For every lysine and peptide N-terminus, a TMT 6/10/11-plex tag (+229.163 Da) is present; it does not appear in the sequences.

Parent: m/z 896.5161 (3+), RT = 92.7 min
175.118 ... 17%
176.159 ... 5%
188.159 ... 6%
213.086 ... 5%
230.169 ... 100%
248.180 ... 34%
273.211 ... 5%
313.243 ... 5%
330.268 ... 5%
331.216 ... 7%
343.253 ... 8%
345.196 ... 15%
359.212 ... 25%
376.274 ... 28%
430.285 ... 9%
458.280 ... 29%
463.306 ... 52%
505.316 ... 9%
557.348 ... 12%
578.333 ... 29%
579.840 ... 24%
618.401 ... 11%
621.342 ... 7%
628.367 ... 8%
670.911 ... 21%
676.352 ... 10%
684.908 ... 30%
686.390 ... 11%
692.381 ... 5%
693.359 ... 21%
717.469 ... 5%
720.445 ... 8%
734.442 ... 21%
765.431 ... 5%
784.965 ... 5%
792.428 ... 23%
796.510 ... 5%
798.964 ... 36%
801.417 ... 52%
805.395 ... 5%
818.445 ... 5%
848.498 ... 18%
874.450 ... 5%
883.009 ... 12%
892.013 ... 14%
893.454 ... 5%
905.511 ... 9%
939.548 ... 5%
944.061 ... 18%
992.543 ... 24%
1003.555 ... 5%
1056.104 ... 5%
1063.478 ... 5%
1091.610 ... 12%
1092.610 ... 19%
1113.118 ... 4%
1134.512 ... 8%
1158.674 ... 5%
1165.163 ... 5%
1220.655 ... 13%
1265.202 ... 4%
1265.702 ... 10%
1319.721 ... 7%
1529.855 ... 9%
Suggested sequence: EVVEDKPIVEVSIVDDSK
How sure: 0.99
PTMs: only the fixed ones | Calculated mass: 2686.5249 Da | Explained intensity: 72% | Cleavages seen: 17 of 17 | Stretches of unproven order: none
Peak assignments:
230.169,cleaved tag
331.216,a1+
359.212,b1+
376.274,y1+
430.285,a2+
458.280,b2+
463.306,y2+
557.348,b3+
578.333,y3+
579.840,b6++
628.367,b7++
684.908,b8++
686.390,b4+
693.359,y4+
734.442,b9++
765.431,y12++
792.428,y5+
798.964,b10++
801.417,b5+
848.498,b11++
883.009,b12-H2O++
892.013,b12++
905.511,y6+
939.548,b13-H2O++
944.061,y13++
992.543,y7+
1091.610,y8+
1113.118,b16++
1158.674,b6+
1165.163,y17++
1220.655,y9+
1319.721,y10+
1529.855,y12+

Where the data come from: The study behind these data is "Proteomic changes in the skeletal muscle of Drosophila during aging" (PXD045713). Taxonomy: Drosophila melanogaster. Experimental condition: run type: fraction series; strain: w1118; material: thorax (skeletal muscle), male; mixed conditions: age 1 week and 8 weeks; fraction: 5. Enzymatic digestion was performed using trypsin. Note that the data were acquired on Orbitrap Fusion with HCD fragmentation.